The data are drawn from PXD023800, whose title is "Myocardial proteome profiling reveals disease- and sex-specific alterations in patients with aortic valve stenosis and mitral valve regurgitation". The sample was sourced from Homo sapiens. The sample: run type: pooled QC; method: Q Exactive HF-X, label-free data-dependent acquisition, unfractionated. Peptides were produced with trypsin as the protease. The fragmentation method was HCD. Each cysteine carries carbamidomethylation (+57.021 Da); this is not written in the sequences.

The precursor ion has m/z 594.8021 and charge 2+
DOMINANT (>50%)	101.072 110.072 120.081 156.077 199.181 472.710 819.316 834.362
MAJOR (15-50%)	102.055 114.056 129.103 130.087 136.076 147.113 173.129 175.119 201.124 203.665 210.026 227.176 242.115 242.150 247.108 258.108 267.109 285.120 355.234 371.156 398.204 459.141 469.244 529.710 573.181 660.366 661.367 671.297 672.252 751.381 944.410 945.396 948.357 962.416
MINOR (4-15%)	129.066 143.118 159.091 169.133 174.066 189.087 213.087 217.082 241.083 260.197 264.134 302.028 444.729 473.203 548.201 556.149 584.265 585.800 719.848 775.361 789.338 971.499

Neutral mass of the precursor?
1187.590 Da, found by subtracting 1.00728 from the m/z and multiplying the difference by 2.

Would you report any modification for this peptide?
No modification to report.

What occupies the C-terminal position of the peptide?
The residue is histidine (H).

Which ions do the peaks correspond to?
156.08,y1 +H
285.12,y2 +E
398.20,y3 +L
469.24,y4 +A
584.27,y5 +D
671.30,y6 +S
834.36,y7 +Y
962.42,y8 +Q
227.18,b2 +LL
355.23,b3 +Q
267.11,y2-H2O
944.41,y8-H2O
945.40,y8-NH3
472.71,y8-H2O²⁺
473.20,y8-NH3²⁺
199.18,a2
585.80,p-H2O²⁺
242.15,internal-LQ
101.07,imm. Q
102.06,imm. E
110.07,imm. H
136.08,imm. Y

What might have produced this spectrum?
#1 LLQYSDALEH (confidence 0.99)